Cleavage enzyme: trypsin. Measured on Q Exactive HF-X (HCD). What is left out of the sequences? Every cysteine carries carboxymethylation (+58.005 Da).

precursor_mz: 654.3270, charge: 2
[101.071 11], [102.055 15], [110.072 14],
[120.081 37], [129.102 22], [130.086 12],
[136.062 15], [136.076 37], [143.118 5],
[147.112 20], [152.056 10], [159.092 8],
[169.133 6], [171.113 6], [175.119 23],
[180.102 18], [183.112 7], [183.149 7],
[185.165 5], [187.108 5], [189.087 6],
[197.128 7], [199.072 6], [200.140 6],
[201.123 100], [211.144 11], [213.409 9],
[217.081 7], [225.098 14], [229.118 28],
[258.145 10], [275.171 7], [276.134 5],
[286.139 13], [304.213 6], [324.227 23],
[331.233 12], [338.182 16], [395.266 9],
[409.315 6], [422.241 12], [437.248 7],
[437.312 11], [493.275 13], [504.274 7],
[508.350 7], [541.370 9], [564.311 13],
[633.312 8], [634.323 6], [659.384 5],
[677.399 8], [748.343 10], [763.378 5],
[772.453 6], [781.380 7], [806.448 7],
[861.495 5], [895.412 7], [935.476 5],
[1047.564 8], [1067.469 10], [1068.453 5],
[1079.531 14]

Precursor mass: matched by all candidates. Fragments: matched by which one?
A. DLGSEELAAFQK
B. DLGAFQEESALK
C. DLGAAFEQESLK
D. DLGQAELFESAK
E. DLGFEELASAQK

DLGSEELAAFQK, listed as A. Count of matched b and y ions: 11 for A, 5 for B, 4 for C, 4 for D and 6 for E.

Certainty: secure
Peaks accounted for: [(101.07, "Imm-Q"), (102.06, "Imm-E"), (120.08, "Imm-F"), (129.10, "y_1-H2O"), (130.09, "y_1-NH3"), (147.11, "y_1"), (201.12, "a_2"), (229.12, "b_2"), (258.15, "a_3"), (275.17, "y_2"), (286.14, "b_3"), (422.24, "y_3"), (493.28, "y_4"), (564.31, "y_5"), (677.40, "y_6"), (806.45, "y_7"), (935.48, "y_8"), (1079.53, "y_10")]